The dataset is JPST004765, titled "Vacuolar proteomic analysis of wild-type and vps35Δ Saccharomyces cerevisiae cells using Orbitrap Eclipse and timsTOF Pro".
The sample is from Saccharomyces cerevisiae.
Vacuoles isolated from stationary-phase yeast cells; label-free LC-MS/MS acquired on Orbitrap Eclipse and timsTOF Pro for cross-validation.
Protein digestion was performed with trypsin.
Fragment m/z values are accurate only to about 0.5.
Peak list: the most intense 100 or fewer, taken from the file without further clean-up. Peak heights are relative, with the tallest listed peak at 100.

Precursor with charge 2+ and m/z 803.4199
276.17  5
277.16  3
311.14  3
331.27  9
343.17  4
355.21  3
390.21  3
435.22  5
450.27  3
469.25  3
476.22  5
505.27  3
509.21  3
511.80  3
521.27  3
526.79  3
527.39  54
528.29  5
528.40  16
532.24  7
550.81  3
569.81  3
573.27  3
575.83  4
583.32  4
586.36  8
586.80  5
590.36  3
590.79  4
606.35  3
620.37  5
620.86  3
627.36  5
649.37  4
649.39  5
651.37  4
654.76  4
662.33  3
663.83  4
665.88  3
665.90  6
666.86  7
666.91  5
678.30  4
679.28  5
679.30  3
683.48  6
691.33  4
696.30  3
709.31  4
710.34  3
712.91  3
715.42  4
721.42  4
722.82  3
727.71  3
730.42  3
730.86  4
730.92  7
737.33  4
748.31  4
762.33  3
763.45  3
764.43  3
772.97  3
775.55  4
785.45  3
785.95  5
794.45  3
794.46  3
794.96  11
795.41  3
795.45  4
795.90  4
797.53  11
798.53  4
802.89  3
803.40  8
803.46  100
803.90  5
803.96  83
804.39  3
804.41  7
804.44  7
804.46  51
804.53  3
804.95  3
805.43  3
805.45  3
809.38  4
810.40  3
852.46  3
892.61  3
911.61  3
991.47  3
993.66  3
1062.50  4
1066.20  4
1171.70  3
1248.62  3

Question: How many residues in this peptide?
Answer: A total of 15 residues.

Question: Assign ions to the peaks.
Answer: 277.16 [b2]; 331.27 [y3]; 435.22 [b4]; 521.27 [a5]; 527.39 [y5]; 528.29 [y5 isotope]; 532.24 [b5-17]; 586.36 [y11(2+)]; 678.30 [b6-18]; 679.28 [b6-17]; 683.48 [y7]; 696.30 [b6]; 797.53 [y8]; 798.53 [y8 isotope]; 809.38 [b7]; 810.40 [b7 isotope]; 892.61 [y9-18]; 1062.50 [b10-17]; 1171.70 [y11]

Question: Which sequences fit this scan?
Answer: FEGTNM[Oxidation]INGVPVAIK [secure, 99%]